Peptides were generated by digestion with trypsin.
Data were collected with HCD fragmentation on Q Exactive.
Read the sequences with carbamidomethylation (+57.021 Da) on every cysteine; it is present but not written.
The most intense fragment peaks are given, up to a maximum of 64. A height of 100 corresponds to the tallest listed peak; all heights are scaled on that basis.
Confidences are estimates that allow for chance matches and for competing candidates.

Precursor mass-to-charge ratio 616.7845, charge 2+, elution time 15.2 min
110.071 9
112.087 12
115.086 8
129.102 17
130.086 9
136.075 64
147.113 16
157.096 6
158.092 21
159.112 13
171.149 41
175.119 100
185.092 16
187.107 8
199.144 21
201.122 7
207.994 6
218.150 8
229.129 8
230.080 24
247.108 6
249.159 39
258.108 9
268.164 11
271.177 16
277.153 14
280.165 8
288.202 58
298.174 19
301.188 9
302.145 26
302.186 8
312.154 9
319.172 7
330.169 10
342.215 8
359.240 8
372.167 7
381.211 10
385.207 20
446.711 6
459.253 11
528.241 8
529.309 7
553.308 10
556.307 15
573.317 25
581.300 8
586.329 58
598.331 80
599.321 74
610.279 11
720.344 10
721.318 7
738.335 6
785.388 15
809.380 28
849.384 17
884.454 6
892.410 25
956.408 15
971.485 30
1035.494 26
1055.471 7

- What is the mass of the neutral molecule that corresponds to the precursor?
  1231.554 Da, from (m/z − 1.00728) × 2.

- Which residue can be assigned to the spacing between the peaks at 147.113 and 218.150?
  Gap 71.037: alanine (A), residue mass 71.037.

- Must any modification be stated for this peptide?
  Yes, this peptide carries oxidation on M3.

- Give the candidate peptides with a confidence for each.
  1. IYM[Oxidation]AQNDYAK (prob. 0.99)

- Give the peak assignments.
  136.08 = imm(Y), 249.16 = a2, 809.38 = y7, 892.41 = y8-CH4SO, 129.10 = y1-H2O, 147.11 = y1, 956.41 = y8, 277.15 = b2, 610.28 = y5, 381.21 = y3, 130.09 = y1-NH3, 218.15 = y2, 721.32 = y6-NH3, 1055.47 = y9-CH4SO, 201.12 = y2-NH3, 738.34 = y6

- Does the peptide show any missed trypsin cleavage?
  Missed cleavages: none.

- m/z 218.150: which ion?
  The peak at m/z 218.150 comes from y2, that is, the last 2 residues (AK), charge 1+.